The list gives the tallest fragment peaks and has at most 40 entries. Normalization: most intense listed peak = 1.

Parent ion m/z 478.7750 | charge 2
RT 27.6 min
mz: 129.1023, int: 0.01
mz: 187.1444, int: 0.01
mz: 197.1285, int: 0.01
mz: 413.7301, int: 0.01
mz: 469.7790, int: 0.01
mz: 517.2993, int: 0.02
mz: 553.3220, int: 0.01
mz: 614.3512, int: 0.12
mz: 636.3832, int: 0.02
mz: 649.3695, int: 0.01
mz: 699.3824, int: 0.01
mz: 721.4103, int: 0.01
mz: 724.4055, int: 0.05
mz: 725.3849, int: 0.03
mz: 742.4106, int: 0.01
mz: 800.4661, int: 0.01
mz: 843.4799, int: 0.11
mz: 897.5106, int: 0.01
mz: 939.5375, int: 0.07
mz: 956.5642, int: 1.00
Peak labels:
- y(1)-H2O, 129.1023
- a(2), 187.1444
- b(2)-H2O, 197.1285
- y(5), 517.2993
- y(6), 614.3512
- y(7)-H2O, 724.4055
- y(7)-NH3, 725.3849
- y(7), 742.4106
Peptide: LTQPPSVSK
Estimated confidence: 90%
Elemental formula: C42H73N11O14; Error: +1.7 ppm; Matched intensity: 17%; Bond coverage: 3 of 8; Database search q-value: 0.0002; Protein match: Immunoglobulin lambda variable 10-54 (IGLV10-54, A0A075B6I4); Protein positions: 23-31; Protein's organism: Homo sapiens

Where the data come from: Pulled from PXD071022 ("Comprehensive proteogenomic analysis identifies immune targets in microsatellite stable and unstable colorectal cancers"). This one is from Homo sapiens. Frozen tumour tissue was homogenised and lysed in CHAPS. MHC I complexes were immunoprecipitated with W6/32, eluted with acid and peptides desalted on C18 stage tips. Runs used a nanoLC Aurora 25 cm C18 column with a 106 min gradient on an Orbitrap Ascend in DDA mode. The sample: material: primary tumor tissue (colon); clinical group: colorectal adenocarcinoma; extract: HLA class I peptides (W6/32 immunoprecipitation). Prep note: protease digestion skipped. Spectra were acquired on Orbitrap Ascend.